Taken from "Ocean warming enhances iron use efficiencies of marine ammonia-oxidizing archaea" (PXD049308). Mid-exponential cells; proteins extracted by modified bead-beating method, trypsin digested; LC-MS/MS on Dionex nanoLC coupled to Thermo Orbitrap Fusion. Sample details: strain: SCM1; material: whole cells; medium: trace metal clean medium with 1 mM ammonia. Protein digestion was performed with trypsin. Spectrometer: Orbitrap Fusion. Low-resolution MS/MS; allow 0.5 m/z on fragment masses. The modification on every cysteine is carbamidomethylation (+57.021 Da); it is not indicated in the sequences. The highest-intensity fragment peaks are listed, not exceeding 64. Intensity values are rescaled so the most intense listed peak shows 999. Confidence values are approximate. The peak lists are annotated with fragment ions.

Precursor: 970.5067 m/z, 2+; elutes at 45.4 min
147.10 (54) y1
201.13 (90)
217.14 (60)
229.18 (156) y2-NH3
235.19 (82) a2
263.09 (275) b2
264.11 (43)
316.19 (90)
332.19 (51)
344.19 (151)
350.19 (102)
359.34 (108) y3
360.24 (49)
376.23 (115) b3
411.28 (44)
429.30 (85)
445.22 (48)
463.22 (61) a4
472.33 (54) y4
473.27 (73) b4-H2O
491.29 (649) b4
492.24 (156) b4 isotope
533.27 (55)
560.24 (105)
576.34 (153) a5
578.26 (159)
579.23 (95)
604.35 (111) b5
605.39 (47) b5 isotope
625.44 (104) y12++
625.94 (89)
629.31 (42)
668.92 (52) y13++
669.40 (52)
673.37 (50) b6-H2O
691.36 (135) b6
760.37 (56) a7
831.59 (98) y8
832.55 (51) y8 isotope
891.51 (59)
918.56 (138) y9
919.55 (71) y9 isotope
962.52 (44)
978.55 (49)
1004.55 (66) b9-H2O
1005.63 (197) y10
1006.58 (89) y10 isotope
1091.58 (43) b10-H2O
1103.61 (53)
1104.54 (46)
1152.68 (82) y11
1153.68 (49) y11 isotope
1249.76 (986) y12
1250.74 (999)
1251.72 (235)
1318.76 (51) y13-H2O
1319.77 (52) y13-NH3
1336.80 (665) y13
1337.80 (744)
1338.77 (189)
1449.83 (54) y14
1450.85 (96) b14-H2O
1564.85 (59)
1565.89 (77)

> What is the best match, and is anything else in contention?
FDIDISPFSSGSNTILVK, firm

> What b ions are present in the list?
b2, b3, b4, b5 and b6.

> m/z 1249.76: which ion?
m/z 1249.76 is assigned as y12, that is, the last 12 residues (PFSSGSNTILVK), charge 1+.

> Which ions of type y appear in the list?
y1, y3, y4, y8, y9, y10, y11, y12, y13 and y14.